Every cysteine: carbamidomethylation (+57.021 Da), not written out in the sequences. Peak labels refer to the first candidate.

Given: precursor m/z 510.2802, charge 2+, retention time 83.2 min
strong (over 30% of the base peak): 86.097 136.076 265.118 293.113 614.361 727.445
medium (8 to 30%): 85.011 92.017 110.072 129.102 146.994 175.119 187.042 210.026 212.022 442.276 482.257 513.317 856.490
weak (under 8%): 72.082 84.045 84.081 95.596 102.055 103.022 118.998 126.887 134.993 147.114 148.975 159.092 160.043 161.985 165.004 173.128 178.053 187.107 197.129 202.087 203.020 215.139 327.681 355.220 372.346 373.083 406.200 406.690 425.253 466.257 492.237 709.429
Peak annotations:
84.045 → imm E-H2O
86.097 → imm L/I
102.055 → imm E
136.076 → imm Y
175.119 → y1
197.129 → int LT-H2O
215.139 → int LT
265.118 → a2
293.113 → b2
355.220 → y7-H2O^2
406.200 → b3
425.253 → y4-NH3
442.276 → y4
513.317 → y5
614.361 → y6
709.429 → y7-H2O
727.445 → y7
856.490 → y8
Rank 1: YELTAPIGR
Match confidence: almost certain
Formula: C46H74N12O14; Monoisotopic mass: 1018.5447 Da; Bond coverage: 6 of 8; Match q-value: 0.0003; Precursor neutral mass: 1018.546 Da; Order taken from the database: P6-G8

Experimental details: The study's record names Leishmania tarentolae and Trypanosoma cruzi cruzi. Protease for the digest: trypsin. MS/MS acquired on Q Exactive.